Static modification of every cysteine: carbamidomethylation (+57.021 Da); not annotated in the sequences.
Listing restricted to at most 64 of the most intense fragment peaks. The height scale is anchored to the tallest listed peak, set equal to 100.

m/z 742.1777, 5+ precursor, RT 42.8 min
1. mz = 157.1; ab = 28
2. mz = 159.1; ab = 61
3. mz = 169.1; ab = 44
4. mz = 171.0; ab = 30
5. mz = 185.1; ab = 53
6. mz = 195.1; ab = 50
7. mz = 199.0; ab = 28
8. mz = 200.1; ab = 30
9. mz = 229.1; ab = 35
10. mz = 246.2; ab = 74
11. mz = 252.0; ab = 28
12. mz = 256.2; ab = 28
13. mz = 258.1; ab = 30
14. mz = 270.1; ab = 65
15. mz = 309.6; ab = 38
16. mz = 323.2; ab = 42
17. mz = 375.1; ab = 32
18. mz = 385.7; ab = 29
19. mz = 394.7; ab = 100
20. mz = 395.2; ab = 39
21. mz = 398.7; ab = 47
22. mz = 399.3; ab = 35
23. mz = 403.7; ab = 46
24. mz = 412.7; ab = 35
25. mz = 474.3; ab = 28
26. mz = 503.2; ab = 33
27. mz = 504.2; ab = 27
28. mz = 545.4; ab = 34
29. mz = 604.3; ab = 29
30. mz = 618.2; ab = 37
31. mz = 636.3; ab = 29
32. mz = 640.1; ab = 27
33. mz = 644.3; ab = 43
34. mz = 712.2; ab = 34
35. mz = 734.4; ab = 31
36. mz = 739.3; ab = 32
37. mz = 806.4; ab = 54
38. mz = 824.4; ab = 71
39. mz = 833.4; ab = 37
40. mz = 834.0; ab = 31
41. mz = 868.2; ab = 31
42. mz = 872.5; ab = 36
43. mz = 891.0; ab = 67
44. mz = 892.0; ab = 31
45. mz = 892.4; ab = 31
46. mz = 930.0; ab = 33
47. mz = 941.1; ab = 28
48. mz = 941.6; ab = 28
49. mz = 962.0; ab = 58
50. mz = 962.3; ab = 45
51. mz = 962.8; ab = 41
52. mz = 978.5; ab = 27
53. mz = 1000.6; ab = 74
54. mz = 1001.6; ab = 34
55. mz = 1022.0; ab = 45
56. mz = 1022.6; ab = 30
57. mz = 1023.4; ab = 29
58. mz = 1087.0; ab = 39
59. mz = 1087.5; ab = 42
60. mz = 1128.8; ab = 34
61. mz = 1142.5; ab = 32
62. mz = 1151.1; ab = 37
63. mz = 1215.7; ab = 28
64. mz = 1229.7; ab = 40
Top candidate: HGKPTDSTPATWKQEYVDYSESAKKEVVAEVVK
ID confidence: 99%
Intensity explained: 41%
Backbone bonds with an ion: 15 of 32
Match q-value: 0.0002
Peak labels: 159.1 imm(W) | 195.1 b2 | 246.2 y2 | 323.2 b3 | 412.7 b8^2 | 474.3 y4 | 545.4 y5 | 604.3 b16-H2O^3 or b16-NH3^3 | 618.2 b6-H2O | 636.3 b6 | 640.1 b12^2 | 644.3 y6 | 806.4 b8-H2O | 824.4 b8 | 833.4 y15^2 or b15^2 | 872.5 y8 | 891.0 y16^2 | 962.0 y25^3 | 1000.6 y9 | 1001.6 y9 M+1 | 1087.0 y19^2 | 1128.8 y10 | 1151.1 y20^2

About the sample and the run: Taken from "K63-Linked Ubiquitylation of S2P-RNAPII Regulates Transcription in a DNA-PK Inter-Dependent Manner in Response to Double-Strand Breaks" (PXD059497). This one is from Homo sapiens. The sample: strain: U2OS; material: cell lysate immunoprecipitate; treatment: neocarzinostatin; time: 2 h; antibody: S2P-RNAPII; extract: immunoprecipitation, on-bead digestion. The proteins were cleaved with trypsin. Precursors were fragmented using HCD; instrument: Orbitrap Fusion Lumos. Expect fragment mass errors of up to 0.5 m/z.